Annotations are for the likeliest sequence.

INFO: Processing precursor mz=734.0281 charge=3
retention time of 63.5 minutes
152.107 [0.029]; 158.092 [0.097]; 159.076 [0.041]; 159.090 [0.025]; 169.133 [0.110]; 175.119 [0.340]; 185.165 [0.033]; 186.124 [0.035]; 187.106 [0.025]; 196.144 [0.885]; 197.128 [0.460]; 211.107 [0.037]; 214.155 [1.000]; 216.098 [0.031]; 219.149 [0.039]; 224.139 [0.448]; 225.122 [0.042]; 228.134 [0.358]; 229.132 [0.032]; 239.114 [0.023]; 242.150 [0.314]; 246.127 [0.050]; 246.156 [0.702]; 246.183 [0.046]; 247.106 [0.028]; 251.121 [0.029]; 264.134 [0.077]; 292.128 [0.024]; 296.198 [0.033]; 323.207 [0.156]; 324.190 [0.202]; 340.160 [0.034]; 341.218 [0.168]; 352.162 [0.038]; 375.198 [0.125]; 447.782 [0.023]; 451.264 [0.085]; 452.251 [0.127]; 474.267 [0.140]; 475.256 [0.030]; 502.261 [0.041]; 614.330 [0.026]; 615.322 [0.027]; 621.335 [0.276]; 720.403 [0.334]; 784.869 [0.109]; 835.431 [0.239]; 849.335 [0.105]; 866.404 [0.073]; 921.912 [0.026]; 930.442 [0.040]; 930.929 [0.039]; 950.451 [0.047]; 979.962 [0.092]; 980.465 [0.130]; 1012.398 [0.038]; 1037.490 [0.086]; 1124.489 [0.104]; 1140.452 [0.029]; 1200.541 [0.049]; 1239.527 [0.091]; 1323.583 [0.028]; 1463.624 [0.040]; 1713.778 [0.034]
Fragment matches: y1 = 175.119; y2 = 246.156; y3 = 375.198; y4 = 474.267; y5 = 621.335; y6 = 720.403; y7 = 835.431; y8 = 950.451; y9 = 1037.490; y13^2 = 784.869; y14^2 = 866.404; y16^2 = 979.962; b2 = 242.150; b3 = 341.218; y1-NH3 = 158.092; y2-NH3 = 229.132; y14-H2O = 1713.778; y15-NH3^2 = 921.912; b2-H2O = 224.139; b2-NH3 = 225.122; b3-H2O = 323.207; b3-NH3 = 324.190; b4-H2O = 451.264; b4-NH3 = 452.251; b5-H2O = 614.330; a2 = 214.155; int VQ = 228.134; int QY-CO = 264.134; int QY = 292.128; int VFVE = 475.256; y16^2 M+1 = 980.465
Proposed sequence: QIVQYPDRYSDDVFVEAR
Confidence: firm
Close rivals: none in contention
Molecular formula: C98H146N26O32
Mass error: +1.3 ppm
Matched intensity: 69%
Bonds covered: 13 of 17
Precursor neutral mass: 2199.062 Da
Stretches of unproven order: Q1-I2, P6-Y9

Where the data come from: Source organism: Microbacterium sp. Recorded for this sample: strain: HG3. The protein sample was treated with trypsin for digestion. Instrument: Q Exactive HF.